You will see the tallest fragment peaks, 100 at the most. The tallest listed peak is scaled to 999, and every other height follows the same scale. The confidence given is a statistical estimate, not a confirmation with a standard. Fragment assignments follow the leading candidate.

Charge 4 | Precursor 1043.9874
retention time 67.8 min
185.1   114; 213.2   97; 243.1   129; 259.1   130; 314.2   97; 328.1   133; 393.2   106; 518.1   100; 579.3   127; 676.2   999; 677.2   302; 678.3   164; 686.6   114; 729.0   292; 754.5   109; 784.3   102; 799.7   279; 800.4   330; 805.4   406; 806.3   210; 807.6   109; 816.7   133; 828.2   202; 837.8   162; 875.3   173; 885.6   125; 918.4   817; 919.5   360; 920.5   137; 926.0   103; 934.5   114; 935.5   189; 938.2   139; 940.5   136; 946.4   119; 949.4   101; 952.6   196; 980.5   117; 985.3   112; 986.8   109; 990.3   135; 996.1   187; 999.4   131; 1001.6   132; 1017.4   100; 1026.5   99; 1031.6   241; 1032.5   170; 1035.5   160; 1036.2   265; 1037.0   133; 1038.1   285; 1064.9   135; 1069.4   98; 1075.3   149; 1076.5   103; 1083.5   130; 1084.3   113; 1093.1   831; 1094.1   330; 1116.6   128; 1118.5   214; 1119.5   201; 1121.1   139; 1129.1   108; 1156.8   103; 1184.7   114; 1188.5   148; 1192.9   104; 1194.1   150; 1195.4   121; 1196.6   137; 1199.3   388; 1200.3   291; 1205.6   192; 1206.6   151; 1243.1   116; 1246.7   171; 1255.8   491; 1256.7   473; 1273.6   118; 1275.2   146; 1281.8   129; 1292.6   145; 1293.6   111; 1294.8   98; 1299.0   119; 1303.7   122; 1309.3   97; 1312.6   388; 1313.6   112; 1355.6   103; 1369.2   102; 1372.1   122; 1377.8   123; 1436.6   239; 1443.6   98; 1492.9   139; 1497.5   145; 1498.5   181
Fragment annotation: 579.3 = y5, 676.2 = y6, 805.4 = y7, 918.4 = y8, 1031.6 = y9, 1118.5 = y10, 1205.6 = y11, 1292.6 = y12, 1281.8 = y23^2, 934.5 = b15^2, 1035.5 = b17^2, 1093.1 = b18^2, 1199.3 = b20^2, 1255.8 = b21^2, 1312.6 = b22^2, 1246.7 = b21-H2O^2, 677.2 = y6 M+1, 919.5 = y8 M+1, 1032.5 = y9 M+1, 1293.6 = y12 M+1
Peptide: KTQQFFDEAELHHQQMADPDLLEESSSLLEPSEMGR [probable]
Calculated mass: 4171.9103 Da | Share of listed intensity explained: 36% | Cleavages seen: 15 of 35 | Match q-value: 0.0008 | From protein: Isoform 3 of V-type proton ATPase 116 kDa subunit a 1 (ATP6V0A1, Q93050-3) | Protein's organism: Homo sapiens | Order taken from the database: K1-H13, M16-A17, P19-D20, S32-R36

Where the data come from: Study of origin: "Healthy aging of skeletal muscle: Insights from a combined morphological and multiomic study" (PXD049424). The sample is from Homo sapiens. Conditions of this sample: material: skeletal muscle biopsy; clinical group: healthy (no neuromuscular disorder); extract: whole tissue protein lysate, tryptic digest. Protein digestion was performed with trypsin. Instrument: Orbitrap Fusion Lumos, HCD. Fragment masses are of low resolution, good to about 0.5 m/z.